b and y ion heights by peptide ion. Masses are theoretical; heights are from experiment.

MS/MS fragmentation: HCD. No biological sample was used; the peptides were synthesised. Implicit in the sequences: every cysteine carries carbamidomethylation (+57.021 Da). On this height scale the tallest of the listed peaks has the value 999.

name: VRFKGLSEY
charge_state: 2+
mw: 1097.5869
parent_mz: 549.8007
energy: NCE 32
peak_mz: [182.081,256.177,311.124,351.227,394.742,398.156,403.245,459.264,531.340,588.362,696.356,701.446,788.478,843.425,917.520]
rel: [839,140,100,110,150,100,100,839,460,260,40,999,410,100,599]
ann: ["y1","b2","y2","b6(2+)","b7(2+)","y3","b3","b8(2+)","b4","b5","y6","b6","b7","y7","b8"]

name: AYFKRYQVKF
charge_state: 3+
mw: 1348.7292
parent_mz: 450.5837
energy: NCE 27
peak_mz: [166.086,235.108,294.181,393.250,420.740,479.251,484.787,528.785,558.322,592.832,639.853,840.473,957.494,968.568,1056.562]
rel: [160,120,80,10,30,20,250,60,999,170,280,20,30,10,40]
ann: ["y1","b2","y2","y3","y6(2+)","b7(2+)","y7(2+)","b8(2+)","y8(2+)","b9(2+)","y9(2+)","y6","b7","y7","b8"]

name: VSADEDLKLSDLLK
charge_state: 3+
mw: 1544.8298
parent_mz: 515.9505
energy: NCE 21
peak_mz: [147.113,187.108,373.172,373.281,465.305,522.819,587.340,617.241,644.853,680.372,688.424,723.888]
rel: [20,290,10,30,190,10,40,30,90,779,20,999]
ann: ["y1","b2","b4","y3","y8(2+)","y9(2+)","y10(2+)","b6","y11(2+)","y12(2+)","y6","y13(2+)"]

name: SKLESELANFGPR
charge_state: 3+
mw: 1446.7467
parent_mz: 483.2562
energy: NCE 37
peak_mz: [136.589,175.119,216.134,238.634,272.172,295.656,329.193,337.671,458.261,476.262,545.293,590.305,661.342,674.336,774.426,787.420,858.457,972.500,990.500]
rel: [10,240,180,30,290,10,799,10,170,779,130,999,639,420,110,130,40,30,10]
ann: ["y2(2+)","y1","b2","y4(2+)","y2","y5(2+)","y3","b6(2+)","b4","y4","b5","y5","y6","b6","y7","b7","b8","b9","y9"]

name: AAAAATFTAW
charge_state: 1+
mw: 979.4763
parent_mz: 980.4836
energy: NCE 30
peak_mz: [143.081,205.097,214.119,276.134,285.156,356.193,377.182,457.241,604.309,705.357]
rel: [173,449,601,357,999,489,143,408,153,163]
ann: ["b2","y1","b3","y2","b4","b5","y3","b6","b7","b8"]

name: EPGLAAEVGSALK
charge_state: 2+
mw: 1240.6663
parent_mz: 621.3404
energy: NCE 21
peak_mz: [147.113,260.197,331.234,352.203,397.208,418.266,423.240,468.245,475.287,479.782,508.293,539.282,556.819,574.356,703.398,774.436,845.473,958.557,1015.578]
rel: [80,80,30,40,50,30,30,40,210,20,100,20,60,200,380,999,729,10,60]
ann: ["y1","y2","y3","y7(2+)","b4","y4","y9(2+)","b5","y5","y10(2+)","y11(2+)","b6","y12(2+)","y6","y7","y8","y9","y10","y11"]

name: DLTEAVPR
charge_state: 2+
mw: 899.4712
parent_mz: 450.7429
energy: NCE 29
peak_mz: [175.119,229.118,272.172,330.166,336.687,371.240,442.277,530.246,571.320,672.367]
rel: [70,360,260,90,80,180,789,10,609,999]
ann: ["y1","b2","y2","b3","y6(2+)","y3","y4","b5","y5","y6"]

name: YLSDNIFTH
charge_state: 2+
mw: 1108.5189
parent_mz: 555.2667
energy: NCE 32
peak_mz: [156.077,257.124,277.155,364.187,404.193,517.277,631.320,746.347,833.379,946.463]
rel: [470,529,250,30,480,90,170,120,999,160]
ann: ["y1","y2","b2","b3","y3","y4","y5","y6","y7","y8"]

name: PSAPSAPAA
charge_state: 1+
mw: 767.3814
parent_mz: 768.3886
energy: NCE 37
peak_mz: [161.092,185.092,256.129,258.145,329.182,353.182,440.214,511.251,513.267,584.304,608.304]
rel: [41,194,683,999,173,122,112,61,153,20,10]
ann: ["y2","b2","b3","y3","y4","b4","b5","b6","y6","y7","b7"]

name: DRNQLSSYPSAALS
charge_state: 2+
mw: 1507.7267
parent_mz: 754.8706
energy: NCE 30
peak_mz: [219.134,290.171,482.728,514.237,531.254,545.293,574.770,610.289,627.321,645.807,714.353,801.385,964.448,1148.533,1219.570,1290.607]
rel: [180,70,70,60,80,220,60,110,150,110,100,220,999,110,160,460]
ann: ["y2","y3","b8(2+)","b4","b9(2+)","y6","b10(2+)","b11(2+)","b5","b12(2+)","b6","b7","b8","b10","b11","b12"]

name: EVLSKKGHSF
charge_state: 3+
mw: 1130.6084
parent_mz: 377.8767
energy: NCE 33
peak_mz: [166.086,229.118,253.118,352.198,390.177,395.714,440.256,447.199,452.256,483.772,501.790,575.294,703.389,790.421]
rel: [809,50,599,240,180,999,80,330,519,130,30,909,280,539]
ann: ["y1","b2","y2","y6(2+)","y3","y7(2+)","b8(2+)","y4","y8(2+)","b9(2+)","y9(2+)","y5","y6","y7"]

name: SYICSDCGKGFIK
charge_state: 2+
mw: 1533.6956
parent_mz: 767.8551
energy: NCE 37
peak_mz: [147.113,251.103,260.197,364.187,407.265,464.287,586.265,592.382,649.403,809.434,924.461,1011.493,1171.523,1284.608]
rel: [340,999,190,140,50,300,170,70,190,260,180,320,460,100]
ann: ["y1","b2","y2","b3","y3","y4","y10(2+)","y5","y6","y7","y8","y9","y10","y11"]